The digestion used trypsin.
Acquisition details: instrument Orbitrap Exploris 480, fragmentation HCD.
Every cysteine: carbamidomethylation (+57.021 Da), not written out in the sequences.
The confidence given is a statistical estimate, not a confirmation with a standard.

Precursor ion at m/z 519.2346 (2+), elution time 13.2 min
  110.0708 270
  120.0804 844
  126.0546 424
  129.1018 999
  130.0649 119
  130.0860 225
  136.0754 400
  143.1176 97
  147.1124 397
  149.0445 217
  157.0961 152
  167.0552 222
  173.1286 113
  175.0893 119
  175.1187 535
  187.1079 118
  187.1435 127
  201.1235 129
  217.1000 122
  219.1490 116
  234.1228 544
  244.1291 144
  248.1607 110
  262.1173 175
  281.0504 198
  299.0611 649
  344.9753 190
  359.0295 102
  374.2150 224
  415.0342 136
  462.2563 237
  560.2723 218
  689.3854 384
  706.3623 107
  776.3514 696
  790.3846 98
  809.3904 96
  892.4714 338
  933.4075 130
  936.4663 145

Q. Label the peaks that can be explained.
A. y1 +R (175.1187) | y3 +AQ (374.2150) | y5 +AD (560.2723) | y7 +SE (776.3514) | b2 +NF (262.1173) | a2 (234.1228) | immonium F (120.0804)

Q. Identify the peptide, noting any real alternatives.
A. NFSEADAQR
How sure: strong
Next best: nothing close